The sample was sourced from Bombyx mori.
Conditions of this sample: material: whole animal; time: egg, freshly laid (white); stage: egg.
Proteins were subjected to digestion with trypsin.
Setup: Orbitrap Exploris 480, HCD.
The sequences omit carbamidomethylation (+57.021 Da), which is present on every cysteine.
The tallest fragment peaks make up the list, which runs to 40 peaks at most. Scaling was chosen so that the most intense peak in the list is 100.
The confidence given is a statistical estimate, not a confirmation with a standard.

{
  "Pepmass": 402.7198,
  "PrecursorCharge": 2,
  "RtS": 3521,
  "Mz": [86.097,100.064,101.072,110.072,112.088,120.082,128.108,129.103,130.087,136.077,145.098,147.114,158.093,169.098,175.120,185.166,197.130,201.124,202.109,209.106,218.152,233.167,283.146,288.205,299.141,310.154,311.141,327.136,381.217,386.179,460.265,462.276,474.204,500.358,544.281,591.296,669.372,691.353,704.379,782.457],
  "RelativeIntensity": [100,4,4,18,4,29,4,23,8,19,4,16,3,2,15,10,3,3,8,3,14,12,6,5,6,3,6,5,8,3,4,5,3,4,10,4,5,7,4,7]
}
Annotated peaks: 147.114 (y1+ +K); 218.152 (y2+ +A); 691.353 (y7+); 474.204 (b5+); 129.103 (y1-H2O+); 130.087 (y1-NH3+); 201.124 (y2-NH3+); 86.097 (Imm-L/I)
ID: LGMGDIAK, 98%
Chemical formula: C34H61N9O11S
Theoretical neutral mass: 803.4211 Da
Precursor error: +4.9 ppm
Cleavages seen: 4 of 7
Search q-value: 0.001
Source protein: Uncharacterized protein (A0A8R2M7E2)
Protein positions: 259-266
Precursor neutral mass: 803.425 Da